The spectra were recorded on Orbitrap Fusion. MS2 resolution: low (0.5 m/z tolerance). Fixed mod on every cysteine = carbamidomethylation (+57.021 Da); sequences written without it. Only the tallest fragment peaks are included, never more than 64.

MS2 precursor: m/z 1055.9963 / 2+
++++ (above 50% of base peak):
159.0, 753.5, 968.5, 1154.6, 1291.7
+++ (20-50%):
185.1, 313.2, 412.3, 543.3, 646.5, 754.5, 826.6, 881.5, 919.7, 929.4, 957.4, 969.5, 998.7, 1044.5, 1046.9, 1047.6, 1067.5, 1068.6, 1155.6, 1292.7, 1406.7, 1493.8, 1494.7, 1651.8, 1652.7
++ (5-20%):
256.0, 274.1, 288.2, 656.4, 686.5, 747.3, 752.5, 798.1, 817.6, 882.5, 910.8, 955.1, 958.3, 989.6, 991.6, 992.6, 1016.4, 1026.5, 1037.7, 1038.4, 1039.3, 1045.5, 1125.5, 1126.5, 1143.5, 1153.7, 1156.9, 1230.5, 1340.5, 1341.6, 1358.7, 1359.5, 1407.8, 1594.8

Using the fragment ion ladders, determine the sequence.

Precursor neutral mass is 2109.978 Da (m/z 1055.9963, charge state 2+).

y series, C-terminal residue first, counted from water plus a proton (19.018):
y 185.1: +166.1 = a gap, left open
y 313.2: +128.1 = K/Q
y 412.3: +99.1 = V
y 543.3: +131.0 = M
y 656.4: +113.1 = L/I
y 753.5: +97.1 = P
y 881.5: +128.0 = K/Q
y 968.5: +87.0 = S
y 1067.5: +99.0 = V
y 1154.6: +87.1 = S
y 1291.7: +137.1 = H
y 1406.7: +115.0 = D
y 1493.8: +87.1 = S
y 1594.8: +101.0 = T
y 1651.8: +57.0 = G
MH+ minus the last y ion: 459.2 = a gap, left open

b ions in order from the N-terminus, measured from a proton (1.007):
b 274.1: +273.1 = a gap consistent with C(+57.02) + L/I, or S + W
b 957.4: +683.3 = a gap, left open
b 1044.5: +87.1 = S
b 1143.5: +99.0 = V
b 1230.5: +87.0 = S
b 1358.7: +128.2 = K/Q

From b 274.1, y 1651.8 and the neutral mass: 186.1 = W

So far the sequence reads <273.1>WGTSDHSVS(K/Q)PLMV(K/Q)<166.1>, with masses in place of the unread parts. L stands for leucine or isoleucine, which have the same mass.

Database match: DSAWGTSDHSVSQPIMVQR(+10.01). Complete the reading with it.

- DSA: calculated 273.096, observed 273.1
- R(+10.01): calculated 166.109, observed 166.1
The whole peptide comes to 2109.978 Da, against 2109.978 measured.

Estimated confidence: confident
Fragment assignments: 159.0 (W immonium); 185.1 (y1); 256.0 (b3-H2O); 274.1 (b3); 313.2 (y2); 412.3 (y3); 543.3 (y4); 646.5 (y11++); 656.4 (y5); 747.3 (y13++); 753.5 (y6); 754.5 (y6 iso1); 798.1 (y14++); 817.6 (y15-H2O++); 826.6 (y15++); 881.5 (y7); 882.5 (y7 iso1); 919.7 (y16++); 929.4 (a9); 955.1 (y17++ or b18-H2O++); 957.4 (b9); 958.3 (b9 iso1); 968.5 (y8); 969.5 (y8 iso1); 989.6 (y18-H2O++); 998.7 (y18++); 1016.4 (a10); 1026.5 (b10-H2O); 1044.5 (b10); 1045.5 (b10 iso1); 1046.9 (parent-H2O++); 1067.5 (y9); 1068.6 (y9 iso1); 1125.5 (b11-H2O); 1126.5 (b11-H2O iso1); 1143.5 (b11); 1154.6 (y10); 1155.6 (y10 iso1); 1230.5 (b12); 1291.7 (y11); 1292.7 (y11 iso1); 1340.5 (b13-H2O); 1358.7 (b13); 1359.5 (b13 iso1); 1406.7 (y12); 1407.8 (y12 iso1); 1493.8 (y13); 1494.7 (y13 iso1); 1594.8 (y14); 1651.8 (y15); 1652.7 (y15 iso1)